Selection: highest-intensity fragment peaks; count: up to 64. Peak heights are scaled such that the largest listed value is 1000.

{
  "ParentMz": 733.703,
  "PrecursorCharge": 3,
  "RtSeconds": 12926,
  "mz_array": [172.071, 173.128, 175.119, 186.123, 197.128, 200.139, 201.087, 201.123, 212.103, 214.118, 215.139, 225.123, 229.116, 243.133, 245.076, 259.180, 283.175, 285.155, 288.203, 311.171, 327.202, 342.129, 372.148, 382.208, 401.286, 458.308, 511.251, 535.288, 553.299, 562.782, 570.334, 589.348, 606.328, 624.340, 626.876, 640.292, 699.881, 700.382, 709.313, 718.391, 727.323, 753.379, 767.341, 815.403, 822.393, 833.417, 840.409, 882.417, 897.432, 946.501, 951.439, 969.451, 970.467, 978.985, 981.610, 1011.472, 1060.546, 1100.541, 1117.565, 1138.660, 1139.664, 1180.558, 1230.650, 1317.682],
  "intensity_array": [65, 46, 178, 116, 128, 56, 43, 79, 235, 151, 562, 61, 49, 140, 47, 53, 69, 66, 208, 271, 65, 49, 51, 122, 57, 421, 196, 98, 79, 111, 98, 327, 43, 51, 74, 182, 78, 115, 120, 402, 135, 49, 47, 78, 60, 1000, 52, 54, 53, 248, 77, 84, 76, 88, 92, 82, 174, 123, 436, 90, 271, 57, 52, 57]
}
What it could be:
1. EIPNVAEESLGNLDEMGIIR [0.99]
Monoisotopic mass: 2198.0889 Da | Matched intensity: 79% | Cleavages seen: 16 of 19 | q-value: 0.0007
Ion assignments:
175.119 y1 +R
288.203 y2 +I
401.286 y3 +I
458.308 y4 +G
589.348 y5 +M
718.391 y6 +E
833.417 y7 +D
946.501 y8 +L
1060.546 y9 +N
1117.565 y10 +G
1230.650 y11 +L
1317.682 y12 +S
978.985 y18 2+
243.133 b2 +EI
553.299 b5 +PNV
624.340 b6 +A
753.379 b7 +E
882.417 b8 +E
969.451 b9 +S
700.382 y6-H2O
815.403 y7-H2O
1100.541 y10-NH3
970.467 y18-NH3 2+
225.123 b2-H2O
535.288 b5-H2O
606.328 b6-H2O
951.439 b9-H2O
215.139 a2
172.071 int GN
173.128 int SL-CO
186.123 int NV-CO
201.087 int AE
201.123 int SL
212.103 int PN
214.118 int NV
229.116 int LD
245.076 int DE
285.155 int NVA
311.171 int PNV
382.208 int PNVA
511.251 int PNVAE
640.292 int PNVAEE

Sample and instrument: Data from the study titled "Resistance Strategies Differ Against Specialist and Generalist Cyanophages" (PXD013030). Proteins were proteolysed with trypsin. How were the spectra acquired? On Q Exactive, using HCD.